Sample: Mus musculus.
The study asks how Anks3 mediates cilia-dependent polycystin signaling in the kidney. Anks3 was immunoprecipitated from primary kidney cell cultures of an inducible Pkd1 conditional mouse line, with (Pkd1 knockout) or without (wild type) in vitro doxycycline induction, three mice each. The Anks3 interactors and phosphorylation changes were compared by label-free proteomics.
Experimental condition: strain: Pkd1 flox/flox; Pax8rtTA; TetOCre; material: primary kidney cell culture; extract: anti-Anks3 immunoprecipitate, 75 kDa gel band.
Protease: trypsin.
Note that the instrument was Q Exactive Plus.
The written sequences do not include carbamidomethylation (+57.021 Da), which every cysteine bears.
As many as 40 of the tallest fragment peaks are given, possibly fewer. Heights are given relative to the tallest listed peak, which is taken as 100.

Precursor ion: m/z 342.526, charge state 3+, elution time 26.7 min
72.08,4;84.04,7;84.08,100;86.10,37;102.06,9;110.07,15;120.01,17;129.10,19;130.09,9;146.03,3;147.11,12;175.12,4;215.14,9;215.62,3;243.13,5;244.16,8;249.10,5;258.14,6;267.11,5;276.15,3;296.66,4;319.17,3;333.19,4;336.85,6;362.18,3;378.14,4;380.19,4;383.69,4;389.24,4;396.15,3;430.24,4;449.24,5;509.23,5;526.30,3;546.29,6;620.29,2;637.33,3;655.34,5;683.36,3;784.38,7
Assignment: KLEEHLEK
Confidence in the match: confident
Formula: C45H76N12O15 | Matched intensity: 76% | Cleavages seen: 7 of 7 | From protein: Protein Hook homolog 3 (Hook3, Q8BUK6) | Position in protein: 547-554 | Precursor neutral mass: 1024.556 Da
Marked peaks: 84.04 is imm E-H2O, 84.08 is imm K-NH3, 86.10 is imm L/I, 102.06 is imm E, 110.07 is imm H, 129.10 is y1-H2O+, 130.09 is y1-NH3+, 147.11 is y1+, 258.14 is y2-H2O+, 276.15 is y2+, 319.17 is b5++, 336.85 is parent-NH3+++, 362.18 is int EHL-H2O, 378.14 is int EEH-H2O, 380.19 is int EHL, 383.69 is y6-H2O++, 389.24 is y3+, 396.15 is int EEH, 449.24 is y7++, 509.23 is int LEEH, 526.30 is y4+, 637.33 is b5+, 655.34 is y5+, 784.38 is y6+